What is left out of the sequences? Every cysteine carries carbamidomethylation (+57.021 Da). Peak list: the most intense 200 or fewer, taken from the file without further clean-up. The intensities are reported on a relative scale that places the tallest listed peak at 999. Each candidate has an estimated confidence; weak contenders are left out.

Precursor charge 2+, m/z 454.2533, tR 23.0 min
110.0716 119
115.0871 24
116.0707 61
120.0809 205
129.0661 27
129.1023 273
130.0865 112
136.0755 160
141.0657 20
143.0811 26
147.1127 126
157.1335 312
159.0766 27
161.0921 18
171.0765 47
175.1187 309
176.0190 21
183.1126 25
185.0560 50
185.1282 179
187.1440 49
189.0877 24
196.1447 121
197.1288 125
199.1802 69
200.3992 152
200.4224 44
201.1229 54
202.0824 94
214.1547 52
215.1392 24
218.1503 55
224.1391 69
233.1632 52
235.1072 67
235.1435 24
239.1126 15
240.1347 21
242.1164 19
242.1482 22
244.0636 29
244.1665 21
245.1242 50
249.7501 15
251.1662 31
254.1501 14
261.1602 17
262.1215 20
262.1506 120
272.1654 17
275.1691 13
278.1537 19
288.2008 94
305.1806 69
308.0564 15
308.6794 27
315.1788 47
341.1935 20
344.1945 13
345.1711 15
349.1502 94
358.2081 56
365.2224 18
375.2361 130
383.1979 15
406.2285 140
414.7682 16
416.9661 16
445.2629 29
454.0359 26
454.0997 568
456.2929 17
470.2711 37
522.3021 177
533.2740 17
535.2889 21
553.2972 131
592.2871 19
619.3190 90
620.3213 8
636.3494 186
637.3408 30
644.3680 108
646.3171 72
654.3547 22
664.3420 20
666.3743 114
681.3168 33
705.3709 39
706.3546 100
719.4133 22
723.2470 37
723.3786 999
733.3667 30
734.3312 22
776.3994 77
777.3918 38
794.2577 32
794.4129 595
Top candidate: LASNFLSR
Estimated confidence: almost certain
Mods: none
Formula: C40H66N12O12
Share of listed intensity explained: 51%
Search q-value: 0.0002
Protein: NPC intracellular cholesterol transporter 1 isoform X1 (LOC552375, A0A7M7MRQ0)
Residues: 115-122
Taxon: Apis mellifera
Measured neutral mass: 906.492 Da
Residues the ladder does not order: none
Labelled peaks: 120.0809: Imm-F, 141.0657: internal-AS-H2O, 157.1335: a2, 159.0766: internal-AS, 175.1187: y1, 183.1126: internal-LS-H2O, 185.1282: b2, 201.1229: internal-LS, 202.0824: internal-SN, 233.1632: internal-FL-CO, 244.1665: a3, 245.1242: y2-NH3, 254.1501: b3-H2O, 261.1602: internal-FL, 262.1506: y2, 272.1654: b3, 349.1502: internal-SNF, 358.2081: y3-NH3, 375.2361: y3, 522.3021: y4, 533.2740: b5, 619.3190: y5-NH3, 620.3213: y5-NH3 iso1, 636.3494: y5, 705.3709: y6-H2O, 706.3546: y6-NH3, 723.3786: y6, 776.3994: y7-H2O, 777.3918: y7-NH3, 794.4129: y7

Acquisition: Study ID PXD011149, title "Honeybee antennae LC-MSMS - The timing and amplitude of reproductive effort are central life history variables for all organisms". Source organism: Apis mellifera. The protein sample was treated with trypsin for digestion. The measurements were made on Q Exactive.